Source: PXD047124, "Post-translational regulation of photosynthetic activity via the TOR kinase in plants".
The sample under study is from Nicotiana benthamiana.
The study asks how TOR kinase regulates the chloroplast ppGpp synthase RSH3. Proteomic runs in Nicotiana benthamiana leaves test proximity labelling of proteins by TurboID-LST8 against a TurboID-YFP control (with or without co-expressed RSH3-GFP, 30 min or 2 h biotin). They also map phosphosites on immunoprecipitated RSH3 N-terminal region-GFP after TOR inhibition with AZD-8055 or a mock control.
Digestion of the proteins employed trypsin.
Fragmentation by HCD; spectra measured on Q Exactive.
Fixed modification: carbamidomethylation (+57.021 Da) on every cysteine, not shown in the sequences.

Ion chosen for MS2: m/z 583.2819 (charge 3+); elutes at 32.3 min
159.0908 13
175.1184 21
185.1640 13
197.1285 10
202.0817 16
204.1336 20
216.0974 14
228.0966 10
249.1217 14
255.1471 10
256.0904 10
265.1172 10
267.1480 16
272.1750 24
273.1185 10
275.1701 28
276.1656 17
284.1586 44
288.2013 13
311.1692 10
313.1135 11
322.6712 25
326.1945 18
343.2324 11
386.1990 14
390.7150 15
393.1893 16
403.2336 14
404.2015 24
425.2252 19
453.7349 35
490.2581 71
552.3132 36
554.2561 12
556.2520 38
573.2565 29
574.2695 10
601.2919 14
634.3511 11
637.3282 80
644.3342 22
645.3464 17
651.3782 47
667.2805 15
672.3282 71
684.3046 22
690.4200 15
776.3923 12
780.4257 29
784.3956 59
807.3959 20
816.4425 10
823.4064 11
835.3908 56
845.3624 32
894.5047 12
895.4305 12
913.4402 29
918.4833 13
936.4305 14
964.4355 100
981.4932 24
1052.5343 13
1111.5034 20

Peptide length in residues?
It has 15 residues.

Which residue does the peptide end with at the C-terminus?
Lysine (K)

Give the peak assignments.
204.1336,y2
275.1701,y3
403.2336,y4
490.2581,y5
637.3282,y6
784.3956,y7
913.4402,y8
573.2565,b5
672.3282,b6
835.3908,b7
964.4355,b8
1111.5034,b9
556.2520,b9 2+
386.1990,y4-NH3
895.4305,y8-H2O
644.3342,a6
807.3959,a7
216.0974,internal SQ

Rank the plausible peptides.
ATERDVYEFFSQAGK (99%)

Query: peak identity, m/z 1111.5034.
m/z 1111.5034 corresponds to b9, i.e. the first 9 residues (ATERDVYEF), charge 1+.